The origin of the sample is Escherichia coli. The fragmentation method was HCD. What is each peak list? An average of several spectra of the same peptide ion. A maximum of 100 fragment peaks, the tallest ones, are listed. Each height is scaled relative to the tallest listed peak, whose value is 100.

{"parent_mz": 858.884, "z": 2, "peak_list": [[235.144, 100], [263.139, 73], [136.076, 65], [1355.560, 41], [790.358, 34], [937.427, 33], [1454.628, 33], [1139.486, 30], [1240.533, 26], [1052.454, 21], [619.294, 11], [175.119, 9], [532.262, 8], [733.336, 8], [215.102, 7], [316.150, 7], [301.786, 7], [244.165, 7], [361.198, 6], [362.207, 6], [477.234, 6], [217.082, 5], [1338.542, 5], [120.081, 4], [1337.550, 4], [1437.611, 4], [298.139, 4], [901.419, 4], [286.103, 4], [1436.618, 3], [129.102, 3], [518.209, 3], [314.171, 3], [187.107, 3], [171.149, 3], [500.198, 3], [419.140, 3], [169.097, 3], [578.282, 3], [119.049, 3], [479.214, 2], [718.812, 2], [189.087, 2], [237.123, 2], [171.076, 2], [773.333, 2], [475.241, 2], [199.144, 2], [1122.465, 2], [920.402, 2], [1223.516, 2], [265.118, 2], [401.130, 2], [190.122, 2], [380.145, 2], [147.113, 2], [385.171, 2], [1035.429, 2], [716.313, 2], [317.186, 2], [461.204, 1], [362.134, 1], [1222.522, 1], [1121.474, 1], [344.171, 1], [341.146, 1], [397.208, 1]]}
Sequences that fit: {"YVVDTSDFGNSGNWR": "secure"}
PTMs: none
Formula: C75H105N21O26
Calculated monoisotopic mass: 1715.7540 Da
Explained intensity: 91%
Backbone bonds with an ion: 13 of 14
Protein: Protein YdgH (ydgH, P76177)
Species: Escherichia coli
Peak labels: 120.081 [imm. F] | 136.076 [imm. Y] | 171.076 [TS-H2O internal] | 171.149 [VV-CO internal] | 175.119 [y1] | 187.107 [VD-CO internal] | 189.087 [TS internal] | 199.144 [VV internal] | 215.102 [VD internal] | 217.082 [DT internal] | 235.144 [a2] | 263.139 [b2] | 298.139 [VDT-H2O internal] | 314.171 [VVD internal] | 316.150 [VDT internal] | 344.171 [y2-NH3] | 361.198 [y2] | 362.207 [b3] | 419.140 [DTSD internal] | 475.241 [y3] | 477.234 [b4] | 532.262 [y4] | 578.282 [b5] | 619.294 [y5] | 716.313 [y6-NH3] | 718.812 [y13-H2O²⁺] | 733.336 [y6] | 773.333 [y7-NH3] | 790.358 [y7] | 920.402 [y8-NH3] | 937.427 [y8] | 1035.429 [y9-NH3] | 1052.454 [y9] | 1121.474 [y10-H2O] | 1122.465 [y10-NH3] | 1139.486 [y10] | 1222.522 [y11-H2O] | 1223.516 [y11-NH3] | 1240.533 [y11] | 1337.550 [y12-H2O] | 1338.542 [y12-H2O 13C] | 1355.560 [y12] | 1436.618 [y13-H2O] | 1437.611 [y13-NH3] | 1454.628 [y13]